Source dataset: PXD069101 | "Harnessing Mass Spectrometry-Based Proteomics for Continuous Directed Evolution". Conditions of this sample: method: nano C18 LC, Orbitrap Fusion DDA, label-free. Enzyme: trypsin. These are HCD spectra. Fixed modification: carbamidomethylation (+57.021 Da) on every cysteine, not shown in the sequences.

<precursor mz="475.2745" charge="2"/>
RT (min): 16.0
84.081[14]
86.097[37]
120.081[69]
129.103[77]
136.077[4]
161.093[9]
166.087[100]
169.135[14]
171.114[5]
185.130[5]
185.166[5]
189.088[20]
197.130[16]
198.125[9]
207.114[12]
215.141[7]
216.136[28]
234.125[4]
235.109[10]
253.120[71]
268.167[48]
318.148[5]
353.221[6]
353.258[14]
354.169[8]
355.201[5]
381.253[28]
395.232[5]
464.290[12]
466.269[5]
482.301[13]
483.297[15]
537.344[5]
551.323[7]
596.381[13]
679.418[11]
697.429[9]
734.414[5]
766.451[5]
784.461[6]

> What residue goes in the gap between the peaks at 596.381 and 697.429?
Gap of 101.048 observed, consistent with residue mass 101.048 for threonine (T).

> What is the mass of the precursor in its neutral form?
Take the m/z, subtract 1.00728, multiply what remains by 2, and you get 948.534 Da.

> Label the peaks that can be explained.
Imm-K-NH3 84.081; Imm-L/I 86.097; Imm-F 120.081; int TS-CO 161.093; y1 166.087; int PV-CO 169.135; int VA 171.114; int AL 185.130; int TS 189.088; int PV 197.130; b2-H2O 198.125; int LT 215.141; b2 216.136; y2-H2O 235.109; y2 253.120; int PVA 268.167; y3 354.169; int PVAL 381.253; b4-NH3 395.232; precursor-H2O++ 466.269; int PVALT 482.301; b5 483.297; b6 596.381; b7-H2O 679.418; b7 697.429; y7 734.414; b8-H2O 766.451; b8 784.461

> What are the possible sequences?
#1 SKPVALTSF [confident, 99%]

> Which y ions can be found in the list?
y1, y2, y3 and y7.

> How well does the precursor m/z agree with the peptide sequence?
Error in ppm: +6.7 (calculated m/z 475.2713).

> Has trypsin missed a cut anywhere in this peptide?
Zero missed sites.

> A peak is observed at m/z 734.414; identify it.
The peak at m/z 734.414 comes from y7, that is, the last 7 residues (PVALTSF), charge 1+.